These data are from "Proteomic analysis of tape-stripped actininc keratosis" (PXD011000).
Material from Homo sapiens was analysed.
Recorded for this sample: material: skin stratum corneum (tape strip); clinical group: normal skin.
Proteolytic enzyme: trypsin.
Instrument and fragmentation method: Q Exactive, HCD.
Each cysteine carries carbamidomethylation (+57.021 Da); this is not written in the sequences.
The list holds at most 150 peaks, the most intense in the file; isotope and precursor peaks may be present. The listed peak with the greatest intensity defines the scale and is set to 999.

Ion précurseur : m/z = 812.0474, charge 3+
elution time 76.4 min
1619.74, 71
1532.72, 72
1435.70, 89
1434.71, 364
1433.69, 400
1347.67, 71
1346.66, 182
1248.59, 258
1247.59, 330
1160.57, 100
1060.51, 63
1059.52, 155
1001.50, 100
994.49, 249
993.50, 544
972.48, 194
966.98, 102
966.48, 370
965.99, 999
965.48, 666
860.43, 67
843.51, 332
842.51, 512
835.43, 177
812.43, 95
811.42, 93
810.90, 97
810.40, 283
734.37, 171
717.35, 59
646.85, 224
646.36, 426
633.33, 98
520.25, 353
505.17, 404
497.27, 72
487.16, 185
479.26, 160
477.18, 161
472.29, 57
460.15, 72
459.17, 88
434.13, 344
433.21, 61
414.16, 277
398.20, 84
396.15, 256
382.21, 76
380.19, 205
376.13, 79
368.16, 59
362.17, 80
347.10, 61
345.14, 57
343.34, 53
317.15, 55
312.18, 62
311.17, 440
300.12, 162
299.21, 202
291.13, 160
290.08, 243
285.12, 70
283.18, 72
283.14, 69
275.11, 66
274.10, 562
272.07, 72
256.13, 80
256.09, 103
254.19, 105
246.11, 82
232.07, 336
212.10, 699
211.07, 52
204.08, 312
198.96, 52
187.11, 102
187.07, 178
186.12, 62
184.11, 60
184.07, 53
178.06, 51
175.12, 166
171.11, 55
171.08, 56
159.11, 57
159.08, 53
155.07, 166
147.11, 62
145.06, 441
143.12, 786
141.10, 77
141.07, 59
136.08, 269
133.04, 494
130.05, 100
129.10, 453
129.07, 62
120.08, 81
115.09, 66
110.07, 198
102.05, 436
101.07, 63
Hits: {"SGECAPNVSVSVSTSHTTISGGGSR": "99%"}
Mods: only the fixed ones | Chemical formula: C96H160N32O40S | Monoisotopic mass: 2433.1190 Da | Explained intensity: 50% | Bond coverage: 17 of 24 | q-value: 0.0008 | Source protein: Keratin, type II cytoskeletal 1 (KRT1, P04264) | Measured neutral mass: 2433.120 Da | Termini: one end was not made by the enzyme | Residues whose order the peaks leave open: S1-G2, P6-V8, S9-V10, G21-S24
Peak annotations:
imm E 102.05
imm H 110.07
imm C(cam) 133.04
b2 145.06
y1 175.12
a3 246.11
b3-H2O 256.09
b3 274.10
b3 13C 275.11
int. APN 283.14
int. PNV 311.17
int. PNV 13C 312.18
int. GEC 347.10
int. PNVS 398.20
y5 433.21
b4 434.13
a5 477.18
b5-H2O 487.16
int. PNVSV 497.27
b5 505.17
y6 520.25
y7 633.33
y15++ 717.35
y8 734.37
y17++ 810.40
y17++ 13C 810.90
y9 835.43
y20++ 965.48
y20++ 13C 965.99
y20++ 13C2 966.48
y20++ 13C3 966.98
y10 972.48
y11 1059.52
y12 1160.57
y13 1247.59
y13 13C 1248.59
y14 1346.66
y14 13C 1347.67
y15 1433.69
y15 13C 1434.71
y15 13C2 1435.70